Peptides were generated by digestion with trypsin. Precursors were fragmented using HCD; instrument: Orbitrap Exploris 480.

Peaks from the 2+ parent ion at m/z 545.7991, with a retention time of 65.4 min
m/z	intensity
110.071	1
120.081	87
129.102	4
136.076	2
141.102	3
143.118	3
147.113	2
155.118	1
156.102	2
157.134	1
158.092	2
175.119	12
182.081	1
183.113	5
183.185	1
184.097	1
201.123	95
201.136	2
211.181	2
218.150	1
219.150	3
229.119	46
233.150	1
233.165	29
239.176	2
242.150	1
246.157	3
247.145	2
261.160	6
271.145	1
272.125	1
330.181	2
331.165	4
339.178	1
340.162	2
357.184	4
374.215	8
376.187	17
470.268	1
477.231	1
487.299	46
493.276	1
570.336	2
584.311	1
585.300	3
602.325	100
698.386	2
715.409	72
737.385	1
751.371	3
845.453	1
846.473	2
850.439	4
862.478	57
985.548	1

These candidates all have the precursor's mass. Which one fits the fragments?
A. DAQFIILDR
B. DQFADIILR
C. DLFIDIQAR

The answer is C. Ion matches (b and y): 1 for A, 1 for B and 9 for C.

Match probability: 0.99
Labelled peaks:
602.33 y_5
201.12 a_2
120.08 imm F
715.41 y_6
862.48 y_7
229.12 b_2
487.30 y_4
233.17 internal-LF-CO
376.19 b_3
175.12 y_1
374.22 y_3
261.16 internal-LF
246.16 y_2
585.30 y_5-NH3
158.09 y_1-NH3
698.39 y_6-NH3
242.15 internal-IQ
470.27 y_4-NH3
584.31 y_5-H2O